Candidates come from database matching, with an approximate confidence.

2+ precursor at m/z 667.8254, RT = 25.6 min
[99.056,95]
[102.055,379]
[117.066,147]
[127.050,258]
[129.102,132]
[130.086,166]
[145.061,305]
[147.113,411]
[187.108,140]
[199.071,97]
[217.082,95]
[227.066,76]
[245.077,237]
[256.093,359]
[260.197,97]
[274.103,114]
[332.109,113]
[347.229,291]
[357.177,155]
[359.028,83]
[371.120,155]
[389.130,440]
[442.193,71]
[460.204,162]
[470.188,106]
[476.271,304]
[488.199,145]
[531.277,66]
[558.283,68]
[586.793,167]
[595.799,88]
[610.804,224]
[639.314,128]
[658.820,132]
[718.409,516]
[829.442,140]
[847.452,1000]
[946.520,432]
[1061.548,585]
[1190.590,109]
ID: GSEDVEK(+114.04)ESIK
Match confidence: 99%
Calculated mass: 1333.6361 Da
Precursor error: +0.1 ppm
Explained intensity: 90%
Bonds covered: 10 of 10
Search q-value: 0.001
Precursor neutral mass: 1333.636 Da
Specificity: one end was not made by the enzyme
Peak assignments: 847.452 (y6), 1061.548 (y8), 718.409 (y5), 389.130 (b4), 946.520 (y7), 147.113 (y1), 102.055 (immonium E), 256.093 (b3-18), 145.061 (b2), 476.271 (y4), 347.229 (y3), 127.050 (b2-18), 245.077 (internal ED), 586.793 (y9-18^2), 130.086 (y1-17), 460.204 (a5), 371.120 (b4-18), 117.066 (a2), 488.199 (b5), 829.442 (y6-18), 129.102 (y1-18), 658.820 (parent-18^2), 639.314 (y10^2), 274.103 (b3), 332.109 (internal SED), 1190.590 (y9), 470.188 (b5-18), 260.197 (y2), 199.071 (internal SE-18), 217.082 (internal SE), 595.799 (y9^2), 227.066 (internal ED-18), 531.277 (y8^2)

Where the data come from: The sample was prepared from Caenorhabditis elegans. The peptides result from digestion with trypsin. Setup: Q Exactive HF, HCD.